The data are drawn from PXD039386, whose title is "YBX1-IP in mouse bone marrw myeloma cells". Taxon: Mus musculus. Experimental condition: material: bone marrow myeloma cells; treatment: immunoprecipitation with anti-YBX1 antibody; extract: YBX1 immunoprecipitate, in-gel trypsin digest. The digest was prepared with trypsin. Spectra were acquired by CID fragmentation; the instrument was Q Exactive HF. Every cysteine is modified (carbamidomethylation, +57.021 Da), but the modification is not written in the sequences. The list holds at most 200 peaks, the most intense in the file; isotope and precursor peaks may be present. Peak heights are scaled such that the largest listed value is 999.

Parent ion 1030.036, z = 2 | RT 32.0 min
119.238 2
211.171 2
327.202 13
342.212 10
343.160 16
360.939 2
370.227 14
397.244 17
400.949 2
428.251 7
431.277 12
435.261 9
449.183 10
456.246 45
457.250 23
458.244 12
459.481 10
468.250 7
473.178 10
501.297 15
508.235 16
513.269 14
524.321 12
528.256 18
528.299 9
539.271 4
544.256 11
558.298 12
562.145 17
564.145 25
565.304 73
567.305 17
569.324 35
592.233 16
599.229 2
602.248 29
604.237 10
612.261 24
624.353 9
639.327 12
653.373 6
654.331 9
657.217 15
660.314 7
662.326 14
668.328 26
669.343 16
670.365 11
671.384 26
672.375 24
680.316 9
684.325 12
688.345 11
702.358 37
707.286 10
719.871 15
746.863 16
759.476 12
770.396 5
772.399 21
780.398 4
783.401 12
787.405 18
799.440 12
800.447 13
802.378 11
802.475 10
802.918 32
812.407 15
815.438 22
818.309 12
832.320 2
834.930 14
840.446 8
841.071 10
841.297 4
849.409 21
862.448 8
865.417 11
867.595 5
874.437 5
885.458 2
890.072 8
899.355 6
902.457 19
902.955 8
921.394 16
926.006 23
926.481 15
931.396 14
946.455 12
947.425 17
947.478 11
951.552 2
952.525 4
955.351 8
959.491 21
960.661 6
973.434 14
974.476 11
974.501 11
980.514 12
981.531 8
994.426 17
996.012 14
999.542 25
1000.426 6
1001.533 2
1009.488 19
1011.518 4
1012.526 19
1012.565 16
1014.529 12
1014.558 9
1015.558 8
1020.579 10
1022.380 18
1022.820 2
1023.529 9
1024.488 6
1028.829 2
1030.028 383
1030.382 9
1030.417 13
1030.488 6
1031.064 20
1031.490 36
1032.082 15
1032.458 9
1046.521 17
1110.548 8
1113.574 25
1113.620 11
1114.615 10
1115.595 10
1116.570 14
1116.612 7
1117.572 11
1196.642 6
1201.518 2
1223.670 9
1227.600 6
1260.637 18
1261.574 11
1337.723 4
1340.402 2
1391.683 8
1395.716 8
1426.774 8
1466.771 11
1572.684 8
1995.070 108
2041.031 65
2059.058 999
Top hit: AALAEITEM[Oxidation]VAQLHGTM[Oxidation]IK (confidence 90%)
Calculated monoisotopic mass: 2058.0489 Da
Bond coverage: 12 of 18
Source protein: FERM, ARHGEF and pleckstrin domain-containing protein 1 (Farp1, F8VPU2)
Neutral mass: 2058.057 Da
Residues whose order the peaks leave open: A1-L3, G15-K19
Peak labels: 327.202 is b4; 428.251 is a5; 456.246 is b5; 457.250 is b5 M+1; 565.304 is y5; 569.324 is b6; 670.365 is b7; 702.358 is y6; 815.438 is y7; 902.457 is y16^2; 902.955 is y16^2 M+1; 926.481 is y8-NH3; 946.455 is b9; 1014.529 is y9; 1030.028 is p^2; 1113.620 is y10; 1114.615 is y10 M+1; 1116.570 is b11; 1117.572 is b11 M+1; 1196.642 is y11-CH4SO; 1227.600 is b12-NH3; 1260.637 is y11; 2059.058 is p